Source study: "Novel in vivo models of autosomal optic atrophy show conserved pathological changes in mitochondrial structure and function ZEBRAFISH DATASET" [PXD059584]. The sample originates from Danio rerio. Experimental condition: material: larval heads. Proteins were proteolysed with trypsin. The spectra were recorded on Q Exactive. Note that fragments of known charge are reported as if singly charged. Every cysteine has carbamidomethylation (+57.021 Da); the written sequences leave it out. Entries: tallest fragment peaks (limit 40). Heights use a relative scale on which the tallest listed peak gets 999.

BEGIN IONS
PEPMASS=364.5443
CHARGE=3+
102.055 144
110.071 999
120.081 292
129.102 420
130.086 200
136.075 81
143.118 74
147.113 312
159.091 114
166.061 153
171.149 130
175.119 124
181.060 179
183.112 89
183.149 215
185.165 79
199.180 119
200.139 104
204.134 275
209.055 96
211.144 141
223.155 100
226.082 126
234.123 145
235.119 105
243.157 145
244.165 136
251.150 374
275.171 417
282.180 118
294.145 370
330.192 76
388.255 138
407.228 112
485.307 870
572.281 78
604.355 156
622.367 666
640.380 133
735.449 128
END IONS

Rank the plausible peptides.
ENLLHPLAGK
Match probability: 99%

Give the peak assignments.
a1: 102.055
imm H: 110.071
y1-H2O: 129.102
y1-NH3: 130.086
y1: 147.113
internal PL-CO: 183.149
y2: 204.134
internal PL: 211.144
internal LH-CO: 223.155
b2-H2O: 226.082
internal HP: 235.119
y5++: 243.157
internal LH: 251.150
y3: 275.171
internal PLA: 282.180
y4: 388.255
y5: 485.307
y6: 622.367
y7: 735.449